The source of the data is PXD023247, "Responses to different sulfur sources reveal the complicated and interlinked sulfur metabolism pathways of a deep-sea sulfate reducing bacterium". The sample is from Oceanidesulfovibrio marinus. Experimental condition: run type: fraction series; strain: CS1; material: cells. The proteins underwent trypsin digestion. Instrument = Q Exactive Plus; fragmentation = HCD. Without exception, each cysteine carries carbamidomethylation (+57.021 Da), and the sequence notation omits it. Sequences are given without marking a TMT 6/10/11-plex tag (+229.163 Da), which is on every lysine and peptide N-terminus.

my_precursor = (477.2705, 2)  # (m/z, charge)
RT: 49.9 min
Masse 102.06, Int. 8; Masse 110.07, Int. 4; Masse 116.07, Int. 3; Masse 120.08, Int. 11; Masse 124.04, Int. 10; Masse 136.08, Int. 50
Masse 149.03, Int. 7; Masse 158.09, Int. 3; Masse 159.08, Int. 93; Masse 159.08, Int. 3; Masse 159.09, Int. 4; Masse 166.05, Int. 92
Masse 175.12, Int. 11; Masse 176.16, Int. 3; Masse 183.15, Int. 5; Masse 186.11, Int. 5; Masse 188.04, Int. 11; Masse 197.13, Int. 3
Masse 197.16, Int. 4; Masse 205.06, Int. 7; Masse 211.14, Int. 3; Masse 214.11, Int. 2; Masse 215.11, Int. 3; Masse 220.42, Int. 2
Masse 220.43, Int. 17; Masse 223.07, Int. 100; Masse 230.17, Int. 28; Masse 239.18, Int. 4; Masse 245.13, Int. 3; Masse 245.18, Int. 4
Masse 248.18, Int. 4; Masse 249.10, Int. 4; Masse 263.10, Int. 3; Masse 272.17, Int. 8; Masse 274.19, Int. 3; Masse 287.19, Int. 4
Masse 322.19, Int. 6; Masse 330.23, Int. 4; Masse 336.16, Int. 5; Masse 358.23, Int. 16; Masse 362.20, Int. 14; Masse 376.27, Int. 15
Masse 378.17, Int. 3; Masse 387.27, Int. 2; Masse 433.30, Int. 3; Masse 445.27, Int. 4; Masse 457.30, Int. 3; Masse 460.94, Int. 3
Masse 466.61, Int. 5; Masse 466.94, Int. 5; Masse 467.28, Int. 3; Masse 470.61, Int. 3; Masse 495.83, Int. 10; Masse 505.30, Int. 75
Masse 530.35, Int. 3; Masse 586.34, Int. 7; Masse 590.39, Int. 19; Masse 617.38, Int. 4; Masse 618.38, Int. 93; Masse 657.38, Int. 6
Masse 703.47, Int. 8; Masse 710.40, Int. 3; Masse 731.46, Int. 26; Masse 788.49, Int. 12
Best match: GAFLLGM(+15.99)
Reliability: 99%
Alternative assignments: -
Calculated mass: 952.5255 Da
Precursor mass error: +1.0 ppm
Intensity explained: 68%
Bond coverage: 6 of 6
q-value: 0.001
Measured neutral mass: 952.526 Da
Labelled peaks:
Masse 102.06, Int. 8 = y1-CH4SO; Masse 110.07, Int. 4 = none; Masse 116.07, Int. 3 = none; Masse 120.08, Int. 11 = imm F; Masse 124.04, Int. 10 = none; Masse 136.08, Int. 50 = none
Masse 149.03, Int. 7 = none; Masse 158.09, Int. 3 = none; Masse 159.08, Int. 93 = y2-CH4SO; Masse 159.08, Int. 3 = none; Masse 159.09, Int. 4 = none; Masse 166.05, Int. 92 = y1
Masse 175.12, Int. 11 = none; Masse 176.16, Int. 3 = none; Masse 183.15, Int. 5 = none; Masse 186.11, Int. 5 = none; Masse 188.04, Int. 11 = none; Masse 197.13, Int. 3 = none
Masse 197.16, Int. 4 = none; Masse 205.06, Int. 7 = y2-H2O; Masse 211.14, Int. 3 = none; Masse 214.11, Int. 2 = none; Masse 215.11, Int. 3 = none; Masse 220.42, Int. 2 = none
Masse 220.43, Int. 17 = none; Masse 223.07, Int. 100 = y2; Masse 230.17, Int. 28 = whole tag; Masse 239.18, Int. 4 = none; Masse 245.13, Int. 3 = none; Masse 245.18, Int. 4 = none
Masse 248.18, Int. 4 = none; Masse 249.10, Int. 4 = none; Masse 263.10, Int. 3 = none; Masse 272.17, Int. 8 = none; Masse 274.19, Int. 3 = none; Masse 287.19, Int. 4 = b1
Masse 322.19, Int. 6 = none; Masse 330.23, Int. 4 = a2; Masse 336.16, Int. 5 = y3; Masse 358.23, Int. 16 = b2; Masse 362.20, Int. 14 = none; Masse 376.27, Int. 15 = none
Masse 378.17, Int. 3 = none; Masse 387.27, Int. 2 = none; Masse 433.30, Int. 3 = none; Masse 445.27, Int. 4 = p-CH4SO 2+; Masse 457.30, Int. 3 = none; Masse 460.94, Int. 3 = none
Masse 466.61, Int. 5 = none; Masse 466.94, Int. 5 = none; Masse 467.28, Int. 3 = none; Masse 470.61, Int. 3 = none; Masse 495.83, Int. 10 = none; Masse 505.30, Int. 75 = b3
Masse 530.35, Int. 3 = none; Masse 586.34, Int. 7 = none; Masse 590.39, Int. 19 = a4; Masse 617.38, Int. 4 = none; Masse 618.38, Int. 93 = b4; Masse 657.38, Int. 6 = none
Masse 703.47, Int. 8 = a5; Masse 710.40, Int. 3 = none; Masse 731.46, Int. 26 = b5; Masse 788.49, Int. 12 = b6